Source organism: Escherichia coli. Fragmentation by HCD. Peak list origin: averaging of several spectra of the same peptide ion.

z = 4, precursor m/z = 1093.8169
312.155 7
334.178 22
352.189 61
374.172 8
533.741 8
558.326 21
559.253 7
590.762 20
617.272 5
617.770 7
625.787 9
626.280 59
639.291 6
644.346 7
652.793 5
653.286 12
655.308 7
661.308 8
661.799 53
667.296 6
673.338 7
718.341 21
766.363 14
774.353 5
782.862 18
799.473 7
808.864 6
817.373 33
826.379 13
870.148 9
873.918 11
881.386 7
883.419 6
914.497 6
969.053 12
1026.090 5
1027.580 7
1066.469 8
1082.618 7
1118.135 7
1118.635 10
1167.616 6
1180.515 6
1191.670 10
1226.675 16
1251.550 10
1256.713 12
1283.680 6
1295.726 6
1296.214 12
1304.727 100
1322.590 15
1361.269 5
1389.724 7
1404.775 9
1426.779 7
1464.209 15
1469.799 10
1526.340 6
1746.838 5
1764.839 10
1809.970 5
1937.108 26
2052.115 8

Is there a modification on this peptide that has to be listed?
Yep: deamidation on N7.

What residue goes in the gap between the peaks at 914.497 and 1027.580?
The difference is 113.083, which corresponds to leucine or isoleucine (L/I), residue mass 113.084.

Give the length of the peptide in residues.
39 residues long.

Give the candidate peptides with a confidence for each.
{"HHQTYVN(+0.98)NANAALESLPEFANLPVEELITKLDQLPADKK": "85%", "HHQTYVNN(+0.98)ANAALESLPEFANLPVEELITKLDQLPADKK": "15%"}
These differ only in where the modification sits.

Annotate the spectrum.
374.172 (int(PEF)), 533.741 (b9++), 558.326 (y5), 559.253 (int(PEFAN)), 590.762 (b10++), 617.272 (b11-H2O++), 617.770 (b11-NH3++), 626.280 (b11++), 652.793 (b12-H2O++), 653.286 (b12-NH3++), 661.799 (b12++), 667.296 (b5), 718.341 (b13++), 766.363 (b6), 774.353 (b14-NH3++), 782.862 (b14++), 799.473 (y7), 817.373 (b15-H2O++), 826.379 (b15++), 870.148 (y23+++), 873.918 (b16-H2O++), 881.386 (b7), 914.497 (y8), 969.053 (y17++), 1027.580 (y9), 1066.469 (b9), 1082.618 (y19++), 1118.135 (y20++), 1118.635 (y20++ iso1), 1180.515 (b10), 1191.670 (y21++), 1251.550 (b11), 1256.713 (y11), 1296.214 (y23-NH3++), 1304.727 (y23++), 1322.590 (b12), 1361.269 (y24++), 1404.775 (y25++), 1746.838 (b16-H2O), 1764.839 (b16), 1937.108 (y17)

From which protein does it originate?
Superoxide dismutase [Mn] (sodA, P00448), residues 31 to 69.

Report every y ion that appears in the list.
y5, y7, y8, y9, y11, y17, y19, y20, y21, y23, y24 and y25.